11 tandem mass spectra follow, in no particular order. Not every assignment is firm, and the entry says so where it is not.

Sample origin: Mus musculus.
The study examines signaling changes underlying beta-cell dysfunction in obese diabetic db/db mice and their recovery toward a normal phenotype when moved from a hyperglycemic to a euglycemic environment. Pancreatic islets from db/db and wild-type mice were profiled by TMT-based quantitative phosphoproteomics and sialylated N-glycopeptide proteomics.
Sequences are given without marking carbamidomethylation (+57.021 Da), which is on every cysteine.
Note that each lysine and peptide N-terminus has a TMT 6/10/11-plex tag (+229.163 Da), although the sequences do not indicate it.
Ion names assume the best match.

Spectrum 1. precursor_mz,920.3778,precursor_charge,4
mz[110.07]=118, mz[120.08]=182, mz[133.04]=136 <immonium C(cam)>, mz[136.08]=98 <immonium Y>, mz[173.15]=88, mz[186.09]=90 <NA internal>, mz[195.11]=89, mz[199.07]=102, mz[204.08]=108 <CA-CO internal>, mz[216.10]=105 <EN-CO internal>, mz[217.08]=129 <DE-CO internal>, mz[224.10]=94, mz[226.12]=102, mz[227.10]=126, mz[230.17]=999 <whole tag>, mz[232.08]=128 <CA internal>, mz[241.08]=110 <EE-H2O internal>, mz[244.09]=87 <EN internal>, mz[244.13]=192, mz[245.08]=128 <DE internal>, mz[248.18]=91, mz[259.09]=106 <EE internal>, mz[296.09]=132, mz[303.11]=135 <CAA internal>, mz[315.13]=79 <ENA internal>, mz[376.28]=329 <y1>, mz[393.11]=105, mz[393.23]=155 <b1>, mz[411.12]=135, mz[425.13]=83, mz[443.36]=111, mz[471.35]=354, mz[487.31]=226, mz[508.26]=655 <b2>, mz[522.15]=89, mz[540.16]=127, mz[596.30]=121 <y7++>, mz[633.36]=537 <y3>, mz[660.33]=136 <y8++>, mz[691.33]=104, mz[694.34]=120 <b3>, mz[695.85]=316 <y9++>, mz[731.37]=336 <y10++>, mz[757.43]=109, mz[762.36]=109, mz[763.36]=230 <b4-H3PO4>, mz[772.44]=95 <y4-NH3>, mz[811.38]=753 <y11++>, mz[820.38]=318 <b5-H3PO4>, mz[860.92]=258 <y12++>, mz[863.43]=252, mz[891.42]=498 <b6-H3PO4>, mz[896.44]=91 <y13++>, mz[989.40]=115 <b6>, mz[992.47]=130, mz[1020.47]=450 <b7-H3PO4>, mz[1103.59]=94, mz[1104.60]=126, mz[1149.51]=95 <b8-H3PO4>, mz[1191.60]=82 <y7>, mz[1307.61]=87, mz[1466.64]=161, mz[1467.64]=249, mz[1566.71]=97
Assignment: YDWS[Phospho]GAEES[Phospho]DDENAVCAAQNCQRPCK, probability 99%

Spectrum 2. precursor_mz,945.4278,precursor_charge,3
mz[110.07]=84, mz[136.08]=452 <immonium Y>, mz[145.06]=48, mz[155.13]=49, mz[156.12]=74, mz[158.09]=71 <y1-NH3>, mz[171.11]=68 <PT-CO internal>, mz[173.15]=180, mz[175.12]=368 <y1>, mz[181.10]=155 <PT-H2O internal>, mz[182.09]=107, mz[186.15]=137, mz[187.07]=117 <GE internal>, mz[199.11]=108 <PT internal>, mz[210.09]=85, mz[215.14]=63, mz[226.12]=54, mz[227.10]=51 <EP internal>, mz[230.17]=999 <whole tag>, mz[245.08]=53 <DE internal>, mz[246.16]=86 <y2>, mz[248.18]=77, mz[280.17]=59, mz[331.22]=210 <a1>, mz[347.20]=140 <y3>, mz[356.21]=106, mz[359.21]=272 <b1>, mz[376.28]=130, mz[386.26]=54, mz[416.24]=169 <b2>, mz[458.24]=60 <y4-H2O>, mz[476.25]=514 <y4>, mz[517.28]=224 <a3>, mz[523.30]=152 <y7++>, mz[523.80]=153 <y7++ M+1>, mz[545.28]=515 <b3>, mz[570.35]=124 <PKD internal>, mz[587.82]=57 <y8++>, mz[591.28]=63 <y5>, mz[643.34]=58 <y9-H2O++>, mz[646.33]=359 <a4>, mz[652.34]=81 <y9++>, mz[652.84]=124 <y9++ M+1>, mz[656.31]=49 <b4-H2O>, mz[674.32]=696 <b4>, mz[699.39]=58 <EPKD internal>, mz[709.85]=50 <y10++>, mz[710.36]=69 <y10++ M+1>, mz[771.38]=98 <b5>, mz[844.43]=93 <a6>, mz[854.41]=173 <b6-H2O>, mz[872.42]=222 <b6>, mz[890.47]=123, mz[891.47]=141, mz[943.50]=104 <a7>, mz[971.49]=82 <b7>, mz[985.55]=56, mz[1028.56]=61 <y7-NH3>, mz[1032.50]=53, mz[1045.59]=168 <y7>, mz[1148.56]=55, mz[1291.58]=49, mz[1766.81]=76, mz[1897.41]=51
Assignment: EGEEPTVYS[Phospho]DDEEPKDETAR, probability 60%; EGEEPTVY[Phospho]SDDEEPKDETAR, probability 35%

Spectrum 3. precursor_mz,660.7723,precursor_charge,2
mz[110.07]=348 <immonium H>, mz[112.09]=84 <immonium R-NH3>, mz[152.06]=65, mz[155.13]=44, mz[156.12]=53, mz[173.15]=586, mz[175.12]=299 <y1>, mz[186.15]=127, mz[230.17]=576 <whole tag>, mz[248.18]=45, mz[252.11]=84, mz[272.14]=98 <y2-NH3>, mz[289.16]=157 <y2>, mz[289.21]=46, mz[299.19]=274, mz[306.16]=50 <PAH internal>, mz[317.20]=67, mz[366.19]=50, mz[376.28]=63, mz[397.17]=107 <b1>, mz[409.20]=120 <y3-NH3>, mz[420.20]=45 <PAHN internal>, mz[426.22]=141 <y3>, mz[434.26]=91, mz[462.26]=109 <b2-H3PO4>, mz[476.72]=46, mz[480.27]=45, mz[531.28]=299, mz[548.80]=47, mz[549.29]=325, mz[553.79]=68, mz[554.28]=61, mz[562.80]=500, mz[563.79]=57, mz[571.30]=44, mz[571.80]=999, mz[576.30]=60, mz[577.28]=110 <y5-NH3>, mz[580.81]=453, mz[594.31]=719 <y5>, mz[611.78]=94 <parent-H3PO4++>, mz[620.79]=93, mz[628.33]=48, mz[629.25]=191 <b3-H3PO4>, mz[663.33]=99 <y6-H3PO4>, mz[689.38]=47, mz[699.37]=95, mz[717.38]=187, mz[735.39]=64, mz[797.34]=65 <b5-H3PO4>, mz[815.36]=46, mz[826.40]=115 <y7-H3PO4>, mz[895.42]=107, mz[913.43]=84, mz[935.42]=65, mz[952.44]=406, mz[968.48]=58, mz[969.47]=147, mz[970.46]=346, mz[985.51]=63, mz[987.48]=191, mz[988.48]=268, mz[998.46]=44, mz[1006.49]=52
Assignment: S[Phospho]YS[Phospho]PAHNR, probability 99%

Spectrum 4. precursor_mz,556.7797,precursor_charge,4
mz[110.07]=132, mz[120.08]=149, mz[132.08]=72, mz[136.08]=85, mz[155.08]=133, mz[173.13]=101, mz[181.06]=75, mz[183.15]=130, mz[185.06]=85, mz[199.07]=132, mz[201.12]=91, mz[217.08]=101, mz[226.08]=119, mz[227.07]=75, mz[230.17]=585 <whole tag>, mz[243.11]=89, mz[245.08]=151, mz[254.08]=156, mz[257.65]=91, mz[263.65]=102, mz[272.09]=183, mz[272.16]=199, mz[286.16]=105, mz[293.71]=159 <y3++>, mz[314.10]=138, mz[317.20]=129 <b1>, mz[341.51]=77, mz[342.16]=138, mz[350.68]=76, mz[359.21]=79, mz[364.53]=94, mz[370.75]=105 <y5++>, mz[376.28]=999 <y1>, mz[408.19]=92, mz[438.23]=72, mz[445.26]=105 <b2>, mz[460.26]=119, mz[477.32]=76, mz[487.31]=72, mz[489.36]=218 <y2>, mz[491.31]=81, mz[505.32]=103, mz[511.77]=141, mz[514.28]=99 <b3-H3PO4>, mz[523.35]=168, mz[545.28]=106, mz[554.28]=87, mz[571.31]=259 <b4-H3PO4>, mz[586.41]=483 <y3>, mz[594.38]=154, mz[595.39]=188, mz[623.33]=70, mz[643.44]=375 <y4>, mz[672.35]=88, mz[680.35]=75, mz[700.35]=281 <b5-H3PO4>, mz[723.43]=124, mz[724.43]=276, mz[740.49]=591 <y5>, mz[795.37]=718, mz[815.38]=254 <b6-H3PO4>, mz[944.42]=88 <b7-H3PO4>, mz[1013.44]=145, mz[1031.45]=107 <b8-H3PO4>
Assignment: SQS[Phospho]GEDESLNQPGPIK, probability 98%

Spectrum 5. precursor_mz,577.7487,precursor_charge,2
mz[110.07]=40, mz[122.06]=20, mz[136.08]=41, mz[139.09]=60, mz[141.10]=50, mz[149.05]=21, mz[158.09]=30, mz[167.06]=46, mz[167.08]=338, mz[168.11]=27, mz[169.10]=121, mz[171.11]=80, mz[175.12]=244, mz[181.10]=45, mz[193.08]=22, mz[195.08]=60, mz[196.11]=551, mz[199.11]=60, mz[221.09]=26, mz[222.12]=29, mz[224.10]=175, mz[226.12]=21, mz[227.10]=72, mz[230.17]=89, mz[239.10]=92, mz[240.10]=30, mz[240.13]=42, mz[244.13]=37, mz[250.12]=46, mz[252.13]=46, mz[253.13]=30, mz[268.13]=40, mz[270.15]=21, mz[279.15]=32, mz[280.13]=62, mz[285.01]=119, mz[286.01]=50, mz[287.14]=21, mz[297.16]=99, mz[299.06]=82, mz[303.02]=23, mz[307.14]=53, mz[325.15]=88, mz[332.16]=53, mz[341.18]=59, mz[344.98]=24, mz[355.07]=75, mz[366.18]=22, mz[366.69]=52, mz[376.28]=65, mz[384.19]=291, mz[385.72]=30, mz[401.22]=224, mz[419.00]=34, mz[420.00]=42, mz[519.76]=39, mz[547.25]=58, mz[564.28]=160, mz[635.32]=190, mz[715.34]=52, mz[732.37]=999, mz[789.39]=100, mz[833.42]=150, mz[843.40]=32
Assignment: no peptide assigned

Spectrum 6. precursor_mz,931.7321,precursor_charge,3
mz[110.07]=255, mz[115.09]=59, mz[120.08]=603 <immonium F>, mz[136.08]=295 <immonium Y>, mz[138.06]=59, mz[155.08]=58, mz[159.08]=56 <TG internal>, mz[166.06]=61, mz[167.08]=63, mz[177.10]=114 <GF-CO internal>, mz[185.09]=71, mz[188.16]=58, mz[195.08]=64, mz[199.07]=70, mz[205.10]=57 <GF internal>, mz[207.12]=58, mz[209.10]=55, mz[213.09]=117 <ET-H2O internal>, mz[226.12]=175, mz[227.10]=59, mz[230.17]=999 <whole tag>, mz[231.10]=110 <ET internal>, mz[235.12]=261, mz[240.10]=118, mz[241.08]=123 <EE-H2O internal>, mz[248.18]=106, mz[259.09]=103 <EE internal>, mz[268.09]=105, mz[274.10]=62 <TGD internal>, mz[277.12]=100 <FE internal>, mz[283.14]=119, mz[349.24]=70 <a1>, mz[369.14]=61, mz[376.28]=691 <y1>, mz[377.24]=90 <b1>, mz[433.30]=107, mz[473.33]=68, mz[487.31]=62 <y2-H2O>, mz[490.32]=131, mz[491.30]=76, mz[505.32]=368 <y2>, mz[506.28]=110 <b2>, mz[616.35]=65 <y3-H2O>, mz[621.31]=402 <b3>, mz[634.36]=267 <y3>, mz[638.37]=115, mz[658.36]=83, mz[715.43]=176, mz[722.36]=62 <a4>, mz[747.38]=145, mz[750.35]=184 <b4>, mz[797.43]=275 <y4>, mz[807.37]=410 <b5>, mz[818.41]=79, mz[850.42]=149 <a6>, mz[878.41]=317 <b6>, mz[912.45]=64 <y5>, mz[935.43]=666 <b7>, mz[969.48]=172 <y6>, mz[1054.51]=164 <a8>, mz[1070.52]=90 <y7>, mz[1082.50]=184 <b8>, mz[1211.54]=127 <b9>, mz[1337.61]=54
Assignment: FEDEGAGFEES[Phospho]SETGDYEEK, probability 55%; FEDEGAGFEESS[Phospho]ETGDYEEK, probability 45%

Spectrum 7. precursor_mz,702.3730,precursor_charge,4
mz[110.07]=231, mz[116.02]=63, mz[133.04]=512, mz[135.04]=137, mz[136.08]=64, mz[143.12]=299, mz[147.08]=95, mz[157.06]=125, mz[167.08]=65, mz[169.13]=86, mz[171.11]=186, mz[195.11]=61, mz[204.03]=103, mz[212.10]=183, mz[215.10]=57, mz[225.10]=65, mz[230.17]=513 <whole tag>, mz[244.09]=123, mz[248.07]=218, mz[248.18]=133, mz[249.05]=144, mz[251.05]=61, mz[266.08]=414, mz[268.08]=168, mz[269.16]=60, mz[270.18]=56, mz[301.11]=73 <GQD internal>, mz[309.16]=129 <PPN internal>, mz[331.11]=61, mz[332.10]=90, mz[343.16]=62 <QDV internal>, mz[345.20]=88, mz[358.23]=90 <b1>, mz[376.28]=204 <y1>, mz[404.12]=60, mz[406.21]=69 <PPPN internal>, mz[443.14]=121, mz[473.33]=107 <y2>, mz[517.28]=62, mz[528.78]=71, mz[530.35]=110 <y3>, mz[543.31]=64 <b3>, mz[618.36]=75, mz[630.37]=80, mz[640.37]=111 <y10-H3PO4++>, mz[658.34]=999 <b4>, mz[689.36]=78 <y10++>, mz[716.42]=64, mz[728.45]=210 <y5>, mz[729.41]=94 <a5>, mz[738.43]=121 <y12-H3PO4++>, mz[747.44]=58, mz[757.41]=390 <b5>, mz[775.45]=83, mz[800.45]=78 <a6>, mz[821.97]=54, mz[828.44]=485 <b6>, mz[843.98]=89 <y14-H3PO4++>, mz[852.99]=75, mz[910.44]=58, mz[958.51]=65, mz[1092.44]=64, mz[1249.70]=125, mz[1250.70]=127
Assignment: QGQDVAPPPNPVPQRTS[Phospho]PTGPK, probability 85%; QGQDVAPPPNPVPQRT[Phospho]SPTGPK, probability 15%

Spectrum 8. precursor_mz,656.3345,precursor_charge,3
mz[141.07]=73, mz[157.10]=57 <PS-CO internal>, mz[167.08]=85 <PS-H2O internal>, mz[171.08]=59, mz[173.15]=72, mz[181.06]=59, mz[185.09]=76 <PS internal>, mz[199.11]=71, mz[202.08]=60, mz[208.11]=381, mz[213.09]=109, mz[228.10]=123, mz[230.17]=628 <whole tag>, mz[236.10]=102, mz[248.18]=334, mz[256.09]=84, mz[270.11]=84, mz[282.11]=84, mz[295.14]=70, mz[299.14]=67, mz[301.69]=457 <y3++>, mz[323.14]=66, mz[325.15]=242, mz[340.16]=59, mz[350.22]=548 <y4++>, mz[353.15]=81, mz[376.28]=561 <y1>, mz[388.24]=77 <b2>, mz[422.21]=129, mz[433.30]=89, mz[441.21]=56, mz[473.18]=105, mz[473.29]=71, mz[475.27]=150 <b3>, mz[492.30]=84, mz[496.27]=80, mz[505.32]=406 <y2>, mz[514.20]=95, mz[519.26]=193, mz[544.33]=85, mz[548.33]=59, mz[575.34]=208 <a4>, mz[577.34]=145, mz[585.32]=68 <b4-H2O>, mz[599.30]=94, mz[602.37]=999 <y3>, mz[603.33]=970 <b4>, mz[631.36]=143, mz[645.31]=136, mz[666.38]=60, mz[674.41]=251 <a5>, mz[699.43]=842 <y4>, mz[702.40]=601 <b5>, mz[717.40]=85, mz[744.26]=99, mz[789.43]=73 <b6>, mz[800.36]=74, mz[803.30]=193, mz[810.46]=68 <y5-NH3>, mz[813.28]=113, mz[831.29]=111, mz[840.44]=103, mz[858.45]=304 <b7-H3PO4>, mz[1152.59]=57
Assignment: GTSQVSS[Phospho]PSQPPEK, probability 95%

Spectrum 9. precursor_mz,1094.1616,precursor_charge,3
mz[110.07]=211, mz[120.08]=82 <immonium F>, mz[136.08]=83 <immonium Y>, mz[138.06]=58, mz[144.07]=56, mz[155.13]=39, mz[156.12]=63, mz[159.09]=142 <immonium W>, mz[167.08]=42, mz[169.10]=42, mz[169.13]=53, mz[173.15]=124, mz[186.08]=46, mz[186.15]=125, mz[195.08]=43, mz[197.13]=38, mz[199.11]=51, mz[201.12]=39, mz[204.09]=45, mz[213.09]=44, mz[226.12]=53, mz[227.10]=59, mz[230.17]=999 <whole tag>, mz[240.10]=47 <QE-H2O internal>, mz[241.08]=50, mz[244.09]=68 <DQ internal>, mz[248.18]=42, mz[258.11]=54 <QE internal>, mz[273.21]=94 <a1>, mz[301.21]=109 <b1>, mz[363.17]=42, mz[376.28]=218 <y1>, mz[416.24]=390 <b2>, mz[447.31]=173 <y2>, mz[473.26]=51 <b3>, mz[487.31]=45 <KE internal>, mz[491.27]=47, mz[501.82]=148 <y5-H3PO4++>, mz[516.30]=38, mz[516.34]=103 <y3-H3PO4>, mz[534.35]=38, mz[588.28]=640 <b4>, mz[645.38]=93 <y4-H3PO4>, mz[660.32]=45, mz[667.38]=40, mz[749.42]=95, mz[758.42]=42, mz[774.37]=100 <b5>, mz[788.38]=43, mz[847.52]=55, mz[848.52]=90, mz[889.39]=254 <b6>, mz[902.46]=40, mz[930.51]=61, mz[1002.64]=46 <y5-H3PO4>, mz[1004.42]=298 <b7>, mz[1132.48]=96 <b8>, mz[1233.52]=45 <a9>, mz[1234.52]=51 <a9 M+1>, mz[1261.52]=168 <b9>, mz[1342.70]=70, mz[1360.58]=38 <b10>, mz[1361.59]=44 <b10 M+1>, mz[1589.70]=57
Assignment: ADGDWDDQEVLDYFS[Phospho]DKES[Phospho]AK, probability 50%; ADGDWDDQEVLDY[Phospho]FSDKES[Phospho]AK, probability 45%

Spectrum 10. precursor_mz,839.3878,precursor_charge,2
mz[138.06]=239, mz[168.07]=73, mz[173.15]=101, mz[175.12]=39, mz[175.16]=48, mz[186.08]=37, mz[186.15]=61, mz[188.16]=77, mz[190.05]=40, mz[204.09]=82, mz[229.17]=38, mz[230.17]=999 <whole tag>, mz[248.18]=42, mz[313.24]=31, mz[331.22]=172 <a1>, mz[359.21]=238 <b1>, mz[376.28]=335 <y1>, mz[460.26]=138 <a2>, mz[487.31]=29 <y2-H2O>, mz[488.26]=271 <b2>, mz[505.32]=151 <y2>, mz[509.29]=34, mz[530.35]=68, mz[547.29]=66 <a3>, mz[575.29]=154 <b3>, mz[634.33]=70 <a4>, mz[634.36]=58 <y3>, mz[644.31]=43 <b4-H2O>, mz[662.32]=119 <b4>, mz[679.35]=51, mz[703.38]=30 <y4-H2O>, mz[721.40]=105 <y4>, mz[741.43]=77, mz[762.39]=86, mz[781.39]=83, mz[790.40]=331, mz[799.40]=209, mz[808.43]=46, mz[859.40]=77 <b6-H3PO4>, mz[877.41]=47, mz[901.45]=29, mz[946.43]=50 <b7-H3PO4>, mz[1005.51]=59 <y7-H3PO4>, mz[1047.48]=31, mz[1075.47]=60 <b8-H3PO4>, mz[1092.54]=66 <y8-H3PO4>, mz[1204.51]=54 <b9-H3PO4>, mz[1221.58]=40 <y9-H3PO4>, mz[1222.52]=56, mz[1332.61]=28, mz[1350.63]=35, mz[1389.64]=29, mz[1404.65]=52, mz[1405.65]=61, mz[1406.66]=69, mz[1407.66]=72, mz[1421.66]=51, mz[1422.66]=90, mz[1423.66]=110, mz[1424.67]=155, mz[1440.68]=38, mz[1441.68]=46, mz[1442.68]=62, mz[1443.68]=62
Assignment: EESSQS[Phospho]SEEK, probability 50%; EESS[Phospho]QSSEEK, probability 25%; EESSQSS[Phospho]EEK, probability 20%

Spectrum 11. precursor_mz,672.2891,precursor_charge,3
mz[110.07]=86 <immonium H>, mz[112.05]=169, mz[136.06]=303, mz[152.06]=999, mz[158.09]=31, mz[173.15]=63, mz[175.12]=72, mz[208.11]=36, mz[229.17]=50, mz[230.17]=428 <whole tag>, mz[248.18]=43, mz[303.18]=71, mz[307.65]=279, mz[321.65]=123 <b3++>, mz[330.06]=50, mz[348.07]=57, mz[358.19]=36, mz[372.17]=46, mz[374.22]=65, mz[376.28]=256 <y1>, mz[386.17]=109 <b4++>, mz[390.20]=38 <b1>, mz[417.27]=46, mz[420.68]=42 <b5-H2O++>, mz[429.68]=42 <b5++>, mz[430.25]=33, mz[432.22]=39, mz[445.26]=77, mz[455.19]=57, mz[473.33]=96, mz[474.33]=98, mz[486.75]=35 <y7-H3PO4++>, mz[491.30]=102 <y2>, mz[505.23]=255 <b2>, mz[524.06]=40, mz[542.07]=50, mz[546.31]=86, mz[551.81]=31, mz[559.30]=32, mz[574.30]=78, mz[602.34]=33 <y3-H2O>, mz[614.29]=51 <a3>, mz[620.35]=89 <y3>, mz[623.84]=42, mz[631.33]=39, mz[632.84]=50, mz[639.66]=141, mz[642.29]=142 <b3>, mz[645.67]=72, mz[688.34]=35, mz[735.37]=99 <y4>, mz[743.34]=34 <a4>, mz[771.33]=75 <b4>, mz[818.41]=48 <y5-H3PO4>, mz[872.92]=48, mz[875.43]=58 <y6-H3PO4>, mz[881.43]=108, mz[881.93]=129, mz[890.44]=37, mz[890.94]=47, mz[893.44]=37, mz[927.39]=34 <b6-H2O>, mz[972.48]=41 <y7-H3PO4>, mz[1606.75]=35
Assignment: CDHESSPGT[Phospho]DEDK, probability 70%; CDHESS[Phospho]PGTDEDK, probability 20%; CDHES[Phospho]SPGTDEDK, probability 10%